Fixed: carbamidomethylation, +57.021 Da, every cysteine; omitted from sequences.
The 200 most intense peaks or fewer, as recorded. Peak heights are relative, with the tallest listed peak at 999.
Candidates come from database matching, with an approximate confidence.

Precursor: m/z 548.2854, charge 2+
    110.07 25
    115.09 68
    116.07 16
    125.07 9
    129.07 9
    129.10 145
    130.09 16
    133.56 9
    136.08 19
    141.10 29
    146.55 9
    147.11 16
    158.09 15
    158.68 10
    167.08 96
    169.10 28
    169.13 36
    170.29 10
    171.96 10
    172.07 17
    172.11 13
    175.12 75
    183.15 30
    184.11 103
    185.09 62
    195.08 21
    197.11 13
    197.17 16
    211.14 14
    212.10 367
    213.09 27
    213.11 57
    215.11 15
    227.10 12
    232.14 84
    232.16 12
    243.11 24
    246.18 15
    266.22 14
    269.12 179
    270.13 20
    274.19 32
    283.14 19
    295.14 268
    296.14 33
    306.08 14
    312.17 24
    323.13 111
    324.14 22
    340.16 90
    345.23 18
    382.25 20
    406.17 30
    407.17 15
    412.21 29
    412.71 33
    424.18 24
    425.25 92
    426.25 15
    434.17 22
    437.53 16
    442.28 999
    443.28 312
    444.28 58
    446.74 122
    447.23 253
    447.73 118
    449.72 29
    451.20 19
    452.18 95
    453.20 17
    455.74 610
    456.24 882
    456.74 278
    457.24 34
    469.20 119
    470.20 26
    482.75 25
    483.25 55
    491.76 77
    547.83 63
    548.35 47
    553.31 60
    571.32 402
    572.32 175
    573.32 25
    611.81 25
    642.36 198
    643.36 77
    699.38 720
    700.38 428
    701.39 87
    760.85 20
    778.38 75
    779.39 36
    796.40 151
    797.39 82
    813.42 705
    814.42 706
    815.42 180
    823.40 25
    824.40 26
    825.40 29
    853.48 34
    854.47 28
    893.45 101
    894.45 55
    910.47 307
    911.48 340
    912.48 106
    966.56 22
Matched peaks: y4 = 442.28; y7 = 699.38; y8 = 813.42; y9 2+ = 455.74; y7 13C = 700.38; y5 = 571.32; internal-PN = 212.10; y9 13C = 911.48; y4 13C = 443.28; y9 = 910.47; y9-NH3 2+ = 447.23; y6 = 642.36; internal-PNG = 269.12; y5 13C = 572.32; y8-NH3 = 796.40; y9-H2O 2+ = 446.74; internal-PNGAE = 469.20; y9 13C2 = 912.48; internal-PN-CO = 184.11; y9-NH3 = 893.45; y4-NH3 = 425.25; internal-APNG = 340.16; y7 13C2 = 701.39; y2 = 232.14; y6 13C = 643.36; y1 = 175.12; y5-H2O = 553.31; y4 13C2 = 444.28; internal-PN 13C = 213.11; y9-NH3 13C = 894.45; internal-PL-CO = 183.15; internal-AP-CO = 141.10; internal-AP = 169.10; y10-NH3 2+ = 482.75; y5 13C2 = 573.32; internal-NGA = 243.11; internal-PNG 13C = 270.13; b3 = 283.14; y3 = 345.23; internal-NG = 172.07; a2 = 158.09; y2-NH3 = 215.11; y4-NH3 13C = 426.25; internal-PL = 211.14; internal-EP = 227.10; internal-GA = 129.07
Best candidate: [Carbamyl]-AAPNGAEPLGR
Match probability: 90%
Next best: nothing close
Calculated monoisotopic mass: 1094.5469 Da; Precursor error: +8.6 ppm; Matched intensity: 64%; Neutral mass: 1094.556 Da

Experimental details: Sampled organism(s): Homo sapiens. Fragment ions were generated by HCD.